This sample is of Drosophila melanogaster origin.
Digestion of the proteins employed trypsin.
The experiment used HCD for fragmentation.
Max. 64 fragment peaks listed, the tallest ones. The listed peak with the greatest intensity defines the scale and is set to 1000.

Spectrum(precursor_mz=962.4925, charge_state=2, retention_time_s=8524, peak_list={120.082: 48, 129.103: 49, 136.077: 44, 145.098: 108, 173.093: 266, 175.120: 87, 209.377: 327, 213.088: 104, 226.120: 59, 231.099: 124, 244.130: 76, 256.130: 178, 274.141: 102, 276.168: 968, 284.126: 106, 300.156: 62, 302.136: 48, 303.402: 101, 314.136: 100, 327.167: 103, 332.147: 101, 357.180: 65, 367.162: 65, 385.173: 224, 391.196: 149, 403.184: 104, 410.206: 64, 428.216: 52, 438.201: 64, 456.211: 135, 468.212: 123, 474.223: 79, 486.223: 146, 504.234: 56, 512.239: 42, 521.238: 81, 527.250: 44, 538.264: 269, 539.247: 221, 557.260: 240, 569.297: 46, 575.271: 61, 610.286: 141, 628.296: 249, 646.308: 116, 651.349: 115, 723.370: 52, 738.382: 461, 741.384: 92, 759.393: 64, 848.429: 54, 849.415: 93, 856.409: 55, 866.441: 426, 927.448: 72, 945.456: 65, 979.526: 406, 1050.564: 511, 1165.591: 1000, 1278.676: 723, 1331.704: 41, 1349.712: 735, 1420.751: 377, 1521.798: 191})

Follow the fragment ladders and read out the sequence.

The precursor at m/z 962.4925, charge 2+, has a neutral mass of 1922.970 Da.

y-ion series, C-terminus onward, starting at 19.018 (water plus a proton):
y1 175.120: +156.102 = R
y2 276.168: +101.048 = T
y3 391.196: +115.028 = D
y4 538.264: +147.068 = F
y5 651.349: +113.085 = L/I
y6 738.382: +87.033 = S
y7 866.441: +128.059 = Q
y8 979.526: +113.085 = L/I
y9 1050.564: +71.038 = A
y10 1165.591: +115.027 = D
y11 1278.676: +113.085 = L/I
y12 1349.712: +71.036 = A
y13 1420.751: +71.039 = A
y14 1521.798: +101.047 = T
Last y ion to whole peptide (MH+): 402.18 = unidentified residues

b ions read from the N-terminal end; the starting point is a proton (1.007):
b2 173.093: +172.086 = a gap consistent with A + T
b3 274.141: +101.048 = T
b4 403.184: +129.043 = E
b5 504.234: +101.050 = T
b6 575.271: +71.037 = A
b7 646.308: +71.037 = A
b8 759.393: +113.085 = L/I
b ion 945.456: +186.063 = a gap consistent with W, or A + D, or E + G

Together the steps give [gap 172.086]TETAALDALQSLFDTR, with each open stretch written as its mass. L = Leu or Ile.

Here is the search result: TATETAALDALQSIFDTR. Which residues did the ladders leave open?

172.086 Da is TA, whose residues add up to 172.085.
Peptide mass: 1922.959 Da (calculated).

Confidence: confident
Interpreted peaks: y10 (1165.591); y2 (276.168); y12 (1349.712); y11 (1278.676); y9 (1050.564); y6 (738.382); y7 (866.441); y8 (979.526); y13 (1420.751); y4 (538.264); b2 (173.093); b7-18 (628.296); b6-18 (557.260); b4-18 (385.173); y14 (1521.798); b3-18 (256.130); y3 (391.196); b5-18 (486.223); internal TE (231.099); b7 (646.308); y5 (651.349); a2 (145.098); internal ATE-18 (284.126); b4 (403.184); internal TE-18 (213.088); b3 (274.141); internal TET (332.147); internal TET-18 (314.136); y7-17 (849.415); b8-18 (741.384); y1 (175.120); y4-17 (521.238); internal TAA (244.130); b10-18 (927.448); b10 (945.456); b8 (759.393); internal ALD (300.156); b6 (575.271); internal TAA-18 (226.120); b5 (504.234); b9-18 (856.409); y7-18 (848.429); internal DALQ (428.216); immonium F (120.082); internal ATE (302.136); y12-18 (1331.704)